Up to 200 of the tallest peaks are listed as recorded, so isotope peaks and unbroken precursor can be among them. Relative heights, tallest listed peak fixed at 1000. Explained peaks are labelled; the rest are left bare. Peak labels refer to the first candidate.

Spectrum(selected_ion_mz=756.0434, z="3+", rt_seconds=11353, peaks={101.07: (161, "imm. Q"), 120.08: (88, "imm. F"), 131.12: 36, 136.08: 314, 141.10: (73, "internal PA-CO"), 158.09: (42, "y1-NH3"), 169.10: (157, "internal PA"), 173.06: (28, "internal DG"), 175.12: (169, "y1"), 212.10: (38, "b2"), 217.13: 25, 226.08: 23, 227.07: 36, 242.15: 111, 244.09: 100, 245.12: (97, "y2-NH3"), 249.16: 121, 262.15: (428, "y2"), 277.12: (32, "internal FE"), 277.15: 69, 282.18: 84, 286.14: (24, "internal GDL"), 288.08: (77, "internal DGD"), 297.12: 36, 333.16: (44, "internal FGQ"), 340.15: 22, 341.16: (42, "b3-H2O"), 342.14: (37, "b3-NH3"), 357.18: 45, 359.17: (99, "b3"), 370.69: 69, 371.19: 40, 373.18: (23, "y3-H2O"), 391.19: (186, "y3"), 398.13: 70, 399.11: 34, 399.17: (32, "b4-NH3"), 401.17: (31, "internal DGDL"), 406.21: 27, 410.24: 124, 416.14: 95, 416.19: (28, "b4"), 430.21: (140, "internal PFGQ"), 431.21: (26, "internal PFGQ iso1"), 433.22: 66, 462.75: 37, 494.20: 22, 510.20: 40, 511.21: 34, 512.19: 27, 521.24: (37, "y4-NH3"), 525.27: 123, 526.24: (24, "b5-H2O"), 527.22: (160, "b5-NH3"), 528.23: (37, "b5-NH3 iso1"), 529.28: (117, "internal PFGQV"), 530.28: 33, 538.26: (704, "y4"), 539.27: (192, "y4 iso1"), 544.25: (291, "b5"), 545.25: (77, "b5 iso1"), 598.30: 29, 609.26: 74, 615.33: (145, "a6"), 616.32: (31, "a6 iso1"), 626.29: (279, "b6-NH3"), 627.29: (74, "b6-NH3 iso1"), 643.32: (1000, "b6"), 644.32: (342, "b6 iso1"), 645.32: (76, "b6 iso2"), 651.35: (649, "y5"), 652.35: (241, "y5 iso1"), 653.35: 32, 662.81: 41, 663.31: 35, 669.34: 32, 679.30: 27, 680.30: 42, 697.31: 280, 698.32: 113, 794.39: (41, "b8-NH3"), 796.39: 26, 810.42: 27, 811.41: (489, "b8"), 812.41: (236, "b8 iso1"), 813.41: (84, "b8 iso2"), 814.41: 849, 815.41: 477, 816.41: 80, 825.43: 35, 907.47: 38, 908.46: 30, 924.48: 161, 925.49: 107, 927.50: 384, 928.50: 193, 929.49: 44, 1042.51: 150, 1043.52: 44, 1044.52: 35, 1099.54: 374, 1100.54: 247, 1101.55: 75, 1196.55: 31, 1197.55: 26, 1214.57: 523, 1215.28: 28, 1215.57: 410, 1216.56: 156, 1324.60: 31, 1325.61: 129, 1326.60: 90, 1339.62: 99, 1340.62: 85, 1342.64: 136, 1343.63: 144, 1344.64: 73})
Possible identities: {"NPFGQVPAFEDGDLKLFESR": 0.99}
Mods: none
Monoisotopic mass: 2265.1066 Da
Precursor mass error: +0.8 ppm
Backbone bonds with an ion: 11 of 19
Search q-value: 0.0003

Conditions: Protein cleavage by trypsin. Data were collected on Q Exactive.